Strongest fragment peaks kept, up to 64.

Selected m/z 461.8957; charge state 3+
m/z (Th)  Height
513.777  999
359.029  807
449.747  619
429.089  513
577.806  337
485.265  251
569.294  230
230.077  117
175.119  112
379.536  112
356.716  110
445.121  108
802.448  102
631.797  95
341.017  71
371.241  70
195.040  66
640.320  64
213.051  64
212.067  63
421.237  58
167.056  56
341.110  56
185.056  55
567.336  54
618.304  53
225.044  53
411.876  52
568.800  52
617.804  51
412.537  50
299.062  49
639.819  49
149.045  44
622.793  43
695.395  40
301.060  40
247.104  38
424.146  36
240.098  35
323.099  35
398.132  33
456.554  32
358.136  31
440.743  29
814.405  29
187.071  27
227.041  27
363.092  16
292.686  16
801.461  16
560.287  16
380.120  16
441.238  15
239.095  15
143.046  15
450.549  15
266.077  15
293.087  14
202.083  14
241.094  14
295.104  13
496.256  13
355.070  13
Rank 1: DNQGAGEQGRPVR (confidence 0.99)
Chemical formula: C54H90N22O21 | Theoretical neutral mass: 1382.6651 Da | Precursor error: +0.1 ppm | Cleavages seen: 9 of 12 | From protein: Y-box-binding protein 1 (YBX1, P67809) | Species: Homo sapiens | Residues whose order the peaks leave open: D1-N2, G9-R10, P11-V12
Marked peaks: [(175.12, "y1"), (187.07, "internal GE"), (202.08, "a2"), (212.07, "b2-H2O"), (213.05, "b2-NH3"), (230.08, "b2"), (292.69, "y5++"), (341.11, "b3-NH3"), (356.72, "y6++"), (358.14, "b3"), (371.24, "y3"), (398.13, "b4-NH3"), (421.24, "y7++"), (440.74, "y8-H2O++"), (441.24, "y8-NH3++"), (449.75, "y8++"), (485.27, "y9++"), (513.78, "y10++"), (567.34, "y5-NH3"), (568.80, "y11-H2O++"), (569.29, "y11-NH3++"), (577.81, "y11++"), (695.40, "y6-NH3")]

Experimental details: The sample was sourced from Homo sapiens. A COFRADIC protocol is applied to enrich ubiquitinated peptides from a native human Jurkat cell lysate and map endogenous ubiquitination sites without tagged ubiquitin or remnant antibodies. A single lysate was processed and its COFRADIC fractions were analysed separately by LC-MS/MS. Conditions of this sample: run type: fraction series; strain: Jurkat; material: cell lysate; extract: ubiquitinated peptides (COFRADIC enrichment); method: Q Exactive. The experiment used HCD for fragmentation.